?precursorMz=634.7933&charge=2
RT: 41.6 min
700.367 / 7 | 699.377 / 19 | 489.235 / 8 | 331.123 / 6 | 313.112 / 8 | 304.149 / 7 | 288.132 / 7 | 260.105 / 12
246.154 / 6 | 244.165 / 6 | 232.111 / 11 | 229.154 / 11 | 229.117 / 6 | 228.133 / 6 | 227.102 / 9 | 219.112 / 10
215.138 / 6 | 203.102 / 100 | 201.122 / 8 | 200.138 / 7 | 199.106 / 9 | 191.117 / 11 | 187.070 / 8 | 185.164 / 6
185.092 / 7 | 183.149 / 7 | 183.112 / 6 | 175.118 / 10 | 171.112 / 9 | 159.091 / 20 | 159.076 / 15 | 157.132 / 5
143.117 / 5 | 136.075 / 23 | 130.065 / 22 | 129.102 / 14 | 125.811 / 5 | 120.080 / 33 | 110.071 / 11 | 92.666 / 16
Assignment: DASGVTFTWTPS, 70% or other, 30%
Observed mass: 1267.572 Da
Peaks accounted for:
y2 +PS: 203.102
y3 +T: 304.149
b2 +DA: 187.070
b4 +SG: 331.123
y2-H2O: 185.092
b4-H2O: 313.112
a2: 159.076
internal TP-CO: 171.112
internal VT-H2O: 183.112
internal TP: 199.106
internal VT: 201.122
internal TW: 288.132
immonium F: 120.080
immonium W: 159.091

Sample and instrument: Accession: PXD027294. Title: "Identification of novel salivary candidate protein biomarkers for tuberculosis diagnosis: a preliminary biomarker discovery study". The sample material stems from Homo sapiens. Salivary proteins methanol/chloroform precipitated, FASP trypsin digestion, C18 desalting; nanoLC C18 (60 min 6-40% acetonitrile gradient) on Q Exactive Orbitrap, top-10 data-dependent acquisition, positive mode. The sample: material: saliva. The peptides result from digestion with trypsin. Run on Q Exactive, fragmented with HCD.